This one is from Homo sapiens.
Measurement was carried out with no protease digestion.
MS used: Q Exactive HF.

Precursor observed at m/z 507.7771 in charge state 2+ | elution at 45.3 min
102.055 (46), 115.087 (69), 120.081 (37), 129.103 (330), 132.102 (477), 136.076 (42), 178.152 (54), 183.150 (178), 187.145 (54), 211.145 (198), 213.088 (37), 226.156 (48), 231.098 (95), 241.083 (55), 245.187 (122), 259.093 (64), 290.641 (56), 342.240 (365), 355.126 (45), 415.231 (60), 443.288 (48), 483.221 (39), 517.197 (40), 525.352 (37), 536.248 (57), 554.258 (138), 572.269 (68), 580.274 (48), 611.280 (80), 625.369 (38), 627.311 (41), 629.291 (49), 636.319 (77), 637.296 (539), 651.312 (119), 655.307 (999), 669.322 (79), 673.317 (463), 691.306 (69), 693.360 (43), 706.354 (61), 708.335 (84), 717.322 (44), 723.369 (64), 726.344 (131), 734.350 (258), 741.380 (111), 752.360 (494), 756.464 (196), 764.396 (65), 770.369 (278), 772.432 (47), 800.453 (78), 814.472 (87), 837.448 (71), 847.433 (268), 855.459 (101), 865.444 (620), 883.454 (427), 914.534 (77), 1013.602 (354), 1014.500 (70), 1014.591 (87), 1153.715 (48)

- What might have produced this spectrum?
  EENKATPLI
Match confidence: confident

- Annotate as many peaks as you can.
  - 102.055: a1
- 132.102: y1
- 183.150: internal PL-CO
- 211.145: internal PL
- 231.098: a2
- 241.083: b2-H2O
- 245.187: y2
- 259.093: b2
- 342.240: y3
- 355.126: b3-H2O
- 415.231: internal NKAT
- 443.288: y4
- 483.221: b4-H2O
- 554.258: b5-H2O
- 572.269: b5
- 655.307: b6-H2O
- 673.317: b6
- 752.360: b7-H2O
- 756.464: y7
- 770.369: b7
- 855.459: a8
- 865.444: b8-H2O
- 883.454: b8

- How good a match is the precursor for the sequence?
  +0.3 ppm, based on a calculated m/z of 507.7769.

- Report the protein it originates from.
  Arf-GAP with coiled-coil, ANK repeat and PH domain-containing protein 2 (ACAP2, Q15057), residues 638 to 646.

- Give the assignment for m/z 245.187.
  m/z 245.187 is labelled y2, which refers to the last 2 residues (LI), charge 1+.